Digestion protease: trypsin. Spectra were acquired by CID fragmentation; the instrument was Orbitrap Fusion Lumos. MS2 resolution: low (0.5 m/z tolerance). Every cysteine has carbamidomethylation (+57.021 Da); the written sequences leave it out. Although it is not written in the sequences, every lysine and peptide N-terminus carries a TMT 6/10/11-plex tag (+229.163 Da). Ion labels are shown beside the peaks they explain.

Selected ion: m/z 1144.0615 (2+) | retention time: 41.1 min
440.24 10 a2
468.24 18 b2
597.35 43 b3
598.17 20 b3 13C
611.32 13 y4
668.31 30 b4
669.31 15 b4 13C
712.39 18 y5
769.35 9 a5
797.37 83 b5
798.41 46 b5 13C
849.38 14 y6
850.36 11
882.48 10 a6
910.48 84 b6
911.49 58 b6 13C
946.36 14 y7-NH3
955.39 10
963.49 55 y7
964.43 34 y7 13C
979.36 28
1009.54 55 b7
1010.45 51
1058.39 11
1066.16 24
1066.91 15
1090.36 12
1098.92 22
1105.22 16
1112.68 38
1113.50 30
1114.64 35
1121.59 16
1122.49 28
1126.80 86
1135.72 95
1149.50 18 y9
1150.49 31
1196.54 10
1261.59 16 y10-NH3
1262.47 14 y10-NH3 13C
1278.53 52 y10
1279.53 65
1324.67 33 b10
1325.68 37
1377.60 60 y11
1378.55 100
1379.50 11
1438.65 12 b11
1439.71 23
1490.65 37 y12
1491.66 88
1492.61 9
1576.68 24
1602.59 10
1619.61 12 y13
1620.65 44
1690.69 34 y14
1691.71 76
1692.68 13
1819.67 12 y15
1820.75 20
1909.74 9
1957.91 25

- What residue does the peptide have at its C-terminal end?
  R = arginine.

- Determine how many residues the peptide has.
  17 residues long.

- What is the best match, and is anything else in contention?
  #1 THEAEIVEGENHTYCIR [99%]

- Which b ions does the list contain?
  b2, b3, b4, b5, b6, b7, b10 and b11.

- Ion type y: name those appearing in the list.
  y4, y5, y6, y7, y9, y10, y11, y12, y13, y14 and y15.

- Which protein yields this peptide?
  Filamin-A (FLNA, P21333), residues 2185 to 2201.

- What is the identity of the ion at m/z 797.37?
  The m/z 797.37 peak is b5, meaning the first 5 residues (THEAE), charge 1+.